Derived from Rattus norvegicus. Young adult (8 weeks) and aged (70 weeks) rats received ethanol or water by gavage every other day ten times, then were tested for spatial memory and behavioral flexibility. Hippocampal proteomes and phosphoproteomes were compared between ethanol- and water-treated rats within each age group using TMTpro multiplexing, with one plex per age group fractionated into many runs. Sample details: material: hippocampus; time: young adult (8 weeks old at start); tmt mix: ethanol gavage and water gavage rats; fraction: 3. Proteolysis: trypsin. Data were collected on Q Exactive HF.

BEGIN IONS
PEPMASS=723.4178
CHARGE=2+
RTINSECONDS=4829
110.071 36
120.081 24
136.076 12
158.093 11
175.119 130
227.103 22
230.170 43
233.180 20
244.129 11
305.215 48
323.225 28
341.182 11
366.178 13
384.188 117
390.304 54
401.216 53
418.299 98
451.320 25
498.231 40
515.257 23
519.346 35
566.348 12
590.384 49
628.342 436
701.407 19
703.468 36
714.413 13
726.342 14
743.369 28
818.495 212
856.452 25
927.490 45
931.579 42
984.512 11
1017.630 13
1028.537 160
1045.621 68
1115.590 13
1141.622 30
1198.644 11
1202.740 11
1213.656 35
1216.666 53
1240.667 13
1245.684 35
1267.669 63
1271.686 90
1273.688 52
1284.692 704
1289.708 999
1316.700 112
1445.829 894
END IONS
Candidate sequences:
  [TMTpro]-ITALDLNPER (99%)
PTMs: a TMTpro tag on the N-terminus; Elemental formula: C57[13C]7H109N15[15N]2O20; Monoisotopic mass: 1444.8210 Da; Mass error: +0.0 ppm; Explained intensity: 51%; Protein match: Autophagy-related protein 16-1 (Atg16l1, A0A0G2K9U6); Order not fixed by the main ion series: P8-E9
Annotated peaks:
mz,ion
158.093,y1-17
175.119,y1
305.215,cleaved tag
384.188,y3-17
390.304,a1
401.216,y3
418.299,b1
498.231,y4-17
515.257,y4
519.346,b2
590.384,b3
628.342,y5
703.468,b4
714.413,prec-18^2
726.342,y6-17
743.369,y6
818.495,b5
856.452,y7
927.490,y8
931.579,b6
1017.630,a7
1028.537,y9
1045.621,b7
1445.829,prec